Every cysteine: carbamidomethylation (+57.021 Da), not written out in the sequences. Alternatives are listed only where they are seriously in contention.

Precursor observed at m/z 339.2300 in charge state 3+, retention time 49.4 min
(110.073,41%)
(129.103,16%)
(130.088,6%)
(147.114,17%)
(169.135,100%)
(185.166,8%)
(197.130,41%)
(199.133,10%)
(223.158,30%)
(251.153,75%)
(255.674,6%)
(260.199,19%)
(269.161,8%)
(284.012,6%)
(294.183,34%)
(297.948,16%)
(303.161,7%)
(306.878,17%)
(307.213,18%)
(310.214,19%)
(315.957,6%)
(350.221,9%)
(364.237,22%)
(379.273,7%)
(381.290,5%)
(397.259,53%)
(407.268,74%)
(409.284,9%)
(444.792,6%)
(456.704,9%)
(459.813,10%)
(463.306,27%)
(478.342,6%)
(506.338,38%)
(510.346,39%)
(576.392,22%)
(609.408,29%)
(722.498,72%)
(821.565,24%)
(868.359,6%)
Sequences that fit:
- PPVLVLHLK 99%
Modifications: none | Precursor mass error: +9.0 ppm | Intensity explained: 90% | Bonds covered: 8 of 8 | Source protein: Ubiquitin carboxyl-terminal hydrolase 10 (USP10, Q14694) | Protein positions: 679-687 | Observed mass: 1014.668 Da | Order taken from the database: none
Peak labels: 147.114 -> y1 | 260.199 -> y2 | 397.259 -> y3 | 199.133 -> y3++ | 510.346 -> y4 | 255.674 -> y4++ | 609.408 -> y5 | 722.498 -> y6 | 821.565 -> y7 | 459.813 -> y8++ | 306.878 -> y8+++ | 294.183 -> b3 | 407.268 -> b4 | 506.338 -> b5 | 129.103 -> y1-H2O | 130.088 -> y1-NH3 | 379.273 -> a4 | 478.342 -> a5 | 169.135 -> int PV-CO | 197.130 -> int PV | 223.158 -> int LH-CO | 251.153 -> int LH | 310.214 -> int PVL | 350.221 -> int VLH | 364.237 -> int LHL | 409.284 -> int PVLV | 463.306 -> int LVLH | 110.073 -> imm. H | 307.213 -> y8+++ isotope

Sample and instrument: The sample derives from Homo sapiens. The fragments were produced by HCD.